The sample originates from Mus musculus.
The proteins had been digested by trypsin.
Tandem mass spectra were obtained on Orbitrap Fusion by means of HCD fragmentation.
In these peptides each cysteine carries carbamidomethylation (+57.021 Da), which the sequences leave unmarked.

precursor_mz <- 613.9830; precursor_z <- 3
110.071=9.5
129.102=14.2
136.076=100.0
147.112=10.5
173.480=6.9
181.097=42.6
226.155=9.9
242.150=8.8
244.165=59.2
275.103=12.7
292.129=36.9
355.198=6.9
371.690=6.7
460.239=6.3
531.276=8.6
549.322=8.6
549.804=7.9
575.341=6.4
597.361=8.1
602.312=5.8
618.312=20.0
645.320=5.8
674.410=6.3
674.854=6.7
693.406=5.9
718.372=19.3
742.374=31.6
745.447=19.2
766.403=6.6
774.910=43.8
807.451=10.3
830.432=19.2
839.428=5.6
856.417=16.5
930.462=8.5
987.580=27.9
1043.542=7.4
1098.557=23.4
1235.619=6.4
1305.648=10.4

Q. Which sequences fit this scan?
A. YQLSIHK[+114.0429]NPNASEPK [near certain]

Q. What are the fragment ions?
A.
- y1, 147.112
- y2, 244.165
- y4, 460.239
- y5, 531.276
- y6, 645.320
- y7(2+), 371.690
- y8, 856.417
- y10, 1235.619
- y10(2+), 618.312
- y11(2+), 674.854
- y12(2+), 718.372
- y13(2+), 774.910
- b2, 292.129
- b8, 1098.557
- y1-H2O, 129.102
- y2-H2O, 226.155
- y3-H2O, 355.198
- y13-NH3(2+), 766.403
- y14-NH3(2+), 830.432
- b2-NH3, 275.103
- int. QL, 242.150
- Imm-H, 110.071
- Imm-Y, 136.076

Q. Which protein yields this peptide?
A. Sodium/potassium-transporting ATPase subunit alpha-1 (Atp1a1, Q8VDN2), residues 488 to 502.

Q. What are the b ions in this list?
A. b2 and b8.